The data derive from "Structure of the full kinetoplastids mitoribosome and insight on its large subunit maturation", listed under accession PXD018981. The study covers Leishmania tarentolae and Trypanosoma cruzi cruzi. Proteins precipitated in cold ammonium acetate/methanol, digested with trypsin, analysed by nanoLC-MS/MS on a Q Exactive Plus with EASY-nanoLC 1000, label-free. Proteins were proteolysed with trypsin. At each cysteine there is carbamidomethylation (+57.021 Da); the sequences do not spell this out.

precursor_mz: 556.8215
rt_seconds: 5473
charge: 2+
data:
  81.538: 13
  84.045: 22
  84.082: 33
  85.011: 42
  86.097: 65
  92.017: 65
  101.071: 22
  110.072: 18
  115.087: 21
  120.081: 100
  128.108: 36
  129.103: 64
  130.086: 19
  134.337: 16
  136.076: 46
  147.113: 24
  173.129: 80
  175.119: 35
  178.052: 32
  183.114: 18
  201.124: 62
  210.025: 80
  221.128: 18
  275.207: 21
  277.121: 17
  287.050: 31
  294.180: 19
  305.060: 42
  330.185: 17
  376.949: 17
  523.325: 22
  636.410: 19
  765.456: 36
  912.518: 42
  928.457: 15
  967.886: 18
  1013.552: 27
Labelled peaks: y1 +K = 147.113, y2 +K = 275.207, y4 +FT = 523.325, y5 +L = 636.410, y6 +E = 765.456, y7 +F = 912.518, y8 +T = 1013.552, b2 +VT = 201.124, y1-18 = 129.103, y1-17 = 130.086, b2-18 = 183.114, b3-18 = 330.185, a2 = 173.129, internal-FE = 277.121, imm. E-18 = 84.045, imm. K-17 = 84.082, imm. L/I = 86.097, imm. F = 120.081
Proposed peptides:
1. VTFELFTKK [almost certain]
Modifications: none | Theoretical neutral mass: 1111.6277 Da | Error: +0.6 ppm | Cleavages seen: 7 of 8 | Protein match: Cyclophilin-like protein (LtaPh_3632100, A0A640KWL3) | Neutral mass: 1111.628 Da